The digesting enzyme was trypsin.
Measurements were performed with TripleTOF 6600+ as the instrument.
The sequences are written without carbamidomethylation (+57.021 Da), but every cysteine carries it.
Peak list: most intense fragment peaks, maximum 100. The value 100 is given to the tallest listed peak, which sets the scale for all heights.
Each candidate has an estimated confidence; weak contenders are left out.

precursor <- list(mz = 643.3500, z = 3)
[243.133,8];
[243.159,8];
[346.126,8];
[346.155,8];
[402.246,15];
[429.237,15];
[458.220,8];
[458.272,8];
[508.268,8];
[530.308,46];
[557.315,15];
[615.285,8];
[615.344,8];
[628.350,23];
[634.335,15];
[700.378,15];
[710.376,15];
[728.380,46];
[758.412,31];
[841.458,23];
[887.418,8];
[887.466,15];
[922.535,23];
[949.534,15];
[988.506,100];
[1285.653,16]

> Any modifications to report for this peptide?
Modifications to report: none.

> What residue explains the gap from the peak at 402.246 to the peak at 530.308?
Subtraction gives 128.062, which matches the residue mass of glutamine (Q) (128.059).

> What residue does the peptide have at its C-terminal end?
Arginine, written R.

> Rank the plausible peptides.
{"LTVDGIELVTEDLQVQR": 0.99}

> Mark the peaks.
988.506  y8
530.308  y4
728.380  b7
758.412  y6
841.458  b8
922.535  b9-H2O
1285.653  b12
402.246  y3
429.237  b4
710.376  b7-H2O
887.466  y7
243.133  IE internal
346.126  TED internal